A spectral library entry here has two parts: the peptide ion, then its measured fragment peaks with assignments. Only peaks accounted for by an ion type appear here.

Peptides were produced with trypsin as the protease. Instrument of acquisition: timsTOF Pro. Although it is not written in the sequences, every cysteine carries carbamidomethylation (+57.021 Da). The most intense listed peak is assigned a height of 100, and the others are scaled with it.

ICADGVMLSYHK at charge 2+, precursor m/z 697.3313
232.073 7 int CA
284.170 8 y2
404.119 11 int CADG
447.230 13 y3
460.185 14 b4
534.264 29 y4
629.334 4 y5-H2O
631.783 3 y11-H2O++
640.789 22 y11++
647.350 11 y5
760.377 6 y6-H2O
778.387 58 y6
877.457 19 y7
934.484 37 y8
1031.499 5 y9-H2O
1032.494 5 y9-H2O isotope
1049.504 48 y9
1120.541 100 y10
1280.574 4 y11
1281.575 5 y11 isotope
Probability correct: 0.99